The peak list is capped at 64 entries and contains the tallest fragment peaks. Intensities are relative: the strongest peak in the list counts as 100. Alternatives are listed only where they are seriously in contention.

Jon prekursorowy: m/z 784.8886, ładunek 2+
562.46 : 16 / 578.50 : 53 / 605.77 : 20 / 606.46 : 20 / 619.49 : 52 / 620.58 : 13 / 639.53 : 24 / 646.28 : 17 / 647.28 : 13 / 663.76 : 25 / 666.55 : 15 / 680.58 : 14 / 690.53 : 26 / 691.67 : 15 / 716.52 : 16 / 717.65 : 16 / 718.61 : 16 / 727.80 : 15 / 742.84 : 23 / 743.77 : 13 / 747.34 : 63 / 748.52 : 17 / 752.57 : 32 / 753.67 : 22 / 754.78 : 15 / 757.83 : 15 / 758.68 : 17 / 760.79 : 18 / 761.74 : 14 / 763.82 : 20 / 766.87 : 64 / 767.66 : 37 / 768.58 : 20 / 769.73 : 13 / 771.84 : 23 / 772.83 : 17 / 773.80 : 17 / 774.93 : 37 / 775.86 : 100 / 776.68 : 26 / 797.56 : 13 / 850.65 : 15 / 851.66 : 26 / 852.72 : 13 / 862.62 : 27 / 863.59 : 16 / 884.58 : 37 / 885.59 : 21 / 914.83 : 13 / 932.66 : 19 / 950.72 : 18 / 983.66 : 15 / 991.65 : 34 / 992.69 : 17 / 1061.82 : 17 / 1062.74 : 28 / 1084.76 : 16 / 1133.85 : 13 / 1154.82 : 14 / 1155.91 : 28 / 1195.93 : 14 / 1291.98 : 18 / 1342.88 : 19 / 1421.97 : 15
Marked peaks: y(4) (562.46); b(5) (578.50); y(5) (619.49); y(5) iso1 (620.58); y(6) (690.53); y(6) iso1 (691.67); precursor-H2O^2+ (775.86); a(8) (851.66); y(8) (862.62); y(8) iso1 (863.59); b(9)-H2O (932.66); b(9) (950.72); y(9) (991.65); y(9) iso1 (992.69); y(10) (1154.82); y(12) (1342.88)
Candidate peptides:
1) ILSTYEATAGSWNR: 98%
Calculated mass: 1567.7631 Da | Share of listed intensity explained: 31% | Backbone bonds with an ion: 7 of 13 | Neutral mass: 1567.763 Da | Order taken from the database: S3-T4, A7-T8, S11-R14

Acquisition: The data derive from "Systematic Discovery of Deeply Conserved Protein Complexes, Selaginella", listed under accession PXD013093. Sample species: Selaginella moellendorffii. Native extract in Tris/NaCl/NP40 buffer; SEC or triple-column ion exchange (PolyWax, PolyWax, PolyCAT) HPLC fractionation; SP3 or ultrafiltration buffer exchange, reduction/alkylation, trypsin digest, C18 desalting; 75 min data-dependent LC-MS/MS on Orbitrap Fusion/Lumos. Sample conditions: run type: fraction series; material: green tissue; extract: native protein extract, size exclusion chromatography; fraction: SEC fraction 23. For digestion, trypsin was used. The spectra were recorded on Orbitrap Fusion Lumos. Expect fragment mass errors of up to 0.5 m/z.